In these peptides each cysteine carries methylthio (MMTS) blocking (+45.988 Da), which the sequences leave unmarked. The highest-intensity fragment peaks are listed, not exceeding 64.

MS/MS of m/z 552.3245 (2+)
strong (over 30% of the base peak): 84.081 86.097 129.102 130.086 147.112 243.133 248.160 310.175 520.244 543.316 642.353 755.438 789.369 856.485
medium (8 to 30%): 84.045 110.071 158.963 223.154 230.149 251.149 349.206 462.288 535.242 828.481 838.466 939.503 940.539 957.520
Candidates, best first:
1. RKVEELTTK [0.99]
Calculated monoisotopic mass: 1102.6346 Da; Cleavages seen: 4 of 8; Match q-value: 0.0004; Source protein: ATP-dependent RNA helicase eIF4A (TIF1, P10081); Protein positions: 271-279; Order taken from the database: R1-E5
Peak assignments: y1 at 147.112, y2 at 248.160, y3 at 349.206, y4 at 462.288, b5 at 642.353, b6 at 755.438, b7 at 856.485, y1-H2O at 129.102, y1-NH3 at 130.086, y2-H2O at 230.149, b7-H2O at 838.466, parent-H2O++ at 543.316, internal EL at 243.133, E-H2O immonium at 84.045, K-NH3 immonium at 84.081, L/I immonium at 86.097

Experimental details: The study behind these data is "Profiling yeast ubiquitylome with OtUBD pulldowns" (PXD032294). Taxon: Saccharomyces cerevisiae. Sample conditions: material: whole cell lysate, affinity pulldown eluate; medium: YPD; time: mid-exponential phase. Proteolysis was carried out with trypsin. Acquired on Q Exactive.